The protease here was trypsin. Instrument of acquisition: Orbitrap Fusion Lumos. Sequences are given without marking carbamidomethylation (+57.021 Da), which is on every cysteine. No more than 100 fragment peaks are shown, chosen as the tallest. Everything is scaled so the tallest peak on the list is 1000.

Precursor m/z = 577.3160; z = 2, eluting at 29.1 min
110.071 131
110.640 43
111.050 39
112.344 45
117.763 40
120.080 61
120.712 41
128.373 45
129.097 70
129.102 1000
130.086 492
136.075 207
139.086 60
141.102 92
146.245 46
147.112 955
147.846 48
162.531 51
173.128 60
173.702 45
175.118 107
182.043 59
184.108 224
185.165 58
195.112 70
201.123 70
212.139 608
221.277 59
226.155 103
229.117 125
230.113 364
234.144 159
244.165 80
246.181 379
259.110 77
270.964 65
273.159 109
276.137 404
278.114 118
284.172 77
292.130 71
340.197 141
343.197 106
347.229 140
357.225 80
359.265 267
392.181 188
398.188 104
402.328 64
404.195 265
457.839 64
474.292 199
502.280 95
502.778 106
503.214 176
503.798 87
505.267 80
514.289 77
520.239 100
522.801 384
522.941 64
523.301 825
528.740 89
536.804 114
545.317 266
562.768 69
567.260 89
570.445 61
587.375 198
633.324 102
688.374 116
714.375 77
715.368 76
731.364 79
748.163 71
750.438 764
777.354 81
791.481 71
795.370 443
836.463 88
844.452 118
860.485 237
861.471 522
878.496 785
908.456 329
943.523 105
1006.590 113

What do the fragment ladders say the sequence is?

Precursor m/z = 577.3160, charge = 2+, neutral mass = 1152.617 Da.

y ions in order from the C-terminus, measured from water plus a proton (19.018):
y1 147.112: +128.094 = K
y2 246.181: +99.069 = V
y3 359.265: +113.084 = L/I
y4 474.292: +115.027 = D
y5 587.375: +113.083 = L/I
y6 750.438: +163.063 = Y
y7 878.496: +128.058 = Q
y8 1006.590: +128.094 = K
From the final y ion to the full peptide (MH+): 147.03 = M(+15.99)

b ions, from the N-terminus, starting at a proton (1.007):
b2 276.137: +275.130 = tentatively F + Q, or K + M(+15.99), order unknown
b3 404.195: +128.058 = Q
b4 567.260: +163.065 = Y
b6 795.370: +228.110 = tentatively D + L/I, or E + V, or M + P, order unknown
b7 908.456: +113.086 = L/I
Difference between MH+ less water and the last b ion: 227.16 = tentatively A + R, or K + V, order unknown

Peptide: M(ox)KQYLDLVK | calculated mass: 1152.621 Da. The masses do not tell L from I, so that choice is not read from the ladders.

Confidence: secure, 99%
Peak assignments:
129.102 y1-18
130.086 y1-17
136.075 immonium Y
147.112 y1
201.123 int LD-28
212.139 b2-64
229.117 int LD
246.181 y2
259.110 b2-17
276.137 b2
292.130 int QY
340.197 b3-64
359.265 y3
392.181 int YLD
398.188 b6^2+
404.195 b3
474.292 y4
503.798 y8^2+
505.267 int YLDL
520.239 int QYLD
545.317 p-64^2+
567.260 b4
587.375 y5
750.438 y6
777.354 b6-18
795.370 b6
844.452 b7-64
860.485 y7-18
861.471 y7-17
878.496 y7
908.456 b7
943.523 b8-64
1006.590 y8